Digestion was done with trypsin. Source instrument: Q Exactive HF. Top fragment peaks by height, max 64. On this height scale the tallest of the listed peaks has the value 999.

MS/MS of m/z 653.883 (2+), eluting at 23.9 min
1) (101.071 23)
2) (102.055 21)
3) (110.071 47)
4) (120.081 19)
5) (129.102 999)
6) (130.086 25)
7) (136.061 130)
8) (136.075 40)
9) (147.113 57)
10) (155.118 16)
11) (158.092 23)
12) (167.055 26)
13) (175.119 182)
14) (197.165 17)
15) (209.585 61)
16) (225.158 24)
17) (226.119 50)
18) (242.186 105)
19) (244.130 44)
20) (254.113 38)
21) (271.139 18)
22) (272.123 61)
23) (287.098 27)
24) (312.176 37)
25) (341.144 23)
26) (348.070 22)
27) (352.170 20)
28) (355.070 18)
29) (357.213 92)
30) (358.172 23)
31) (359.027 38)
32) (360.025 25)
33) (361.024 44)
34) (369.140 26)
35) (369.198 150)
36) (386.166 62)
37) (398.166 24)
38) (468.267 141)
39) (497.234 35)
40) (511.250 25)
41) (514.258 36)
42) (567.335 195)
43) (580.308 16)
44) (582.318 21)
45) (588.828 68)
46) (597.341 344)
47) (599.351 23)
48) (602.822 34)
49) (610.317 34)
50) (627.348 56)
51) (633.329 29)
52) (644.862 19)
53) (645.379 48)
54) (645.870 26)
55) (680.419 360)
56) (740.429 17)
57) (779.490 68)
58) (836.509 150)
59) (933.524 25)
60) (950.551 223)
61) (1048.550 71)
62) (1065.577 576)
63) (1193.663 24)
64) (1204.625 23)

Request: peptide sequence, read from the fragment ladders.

The 2+ precursor at m/z 653.883 corresponds to a neutral mass of 1305.751 Da.

y series | from C-terminus | start H2O + H+ (19.018):
y1 175.119: +156.101 = R
y2 312.176: +137.057 = H
y3 369.198: +57.022 = G
y4 468.267: +99.069 = V
y5 567.335: +99.068 = V
y6 680.419: +113.084 = L/I
y7 779.490: +99.071 = V
y8 836.509: +57.019 = G
y9 950.551: +114.042 = N
y10 1065.577: +115.026 = D
y11 1193.663: +128.086 = K
Going from the last y ion to the whole peptide (MH+): 113.10 = L/I

We read the b series from the N-terminus, starting from a proton (1.007):
b2 242.186: +241.179 = possibly K + L/I (order not shown)
b3 357.213: +115.027 = D
b? 627.348: +270.135 = possibly N + R (order not shown)
b? 740.429: +113.081 = L/I

Matched peptide: IKDNGVIVVGHR. Calculated mass: 1305.752 Da. The steps do not tell L from I, so the letters chosen there are not shown by the ladders.

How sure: confident
Assigned peaks:
110.071 → Imm-H
158.092 → y1-NH3
175.119 → y1
225.158 → b2-NH3
242.186 → b2
244.130 → internal KD
271.139 → internal NGV
287.098 → internal DNG
312.176 → y2
352.170 → y3-NH3
357.213 → b3
358.172 → internal KDN
369.198 → y3
386.166 → internal DNGV
468.267 → y4
511.250 → b5-NH3
567.335 → y5
588.828 → y11-NH3++
597.341 → y11++
599.351 → a6
610.317 → b6-NH3
627.348 → b6
680.419 → y6
740.429 → b7
779.490 → y7
836.509 → y8
933.524 → y9-NH3
950.551 → y9
1048.550 → y10-NH3
1065.577 → y10
1193.663 → y11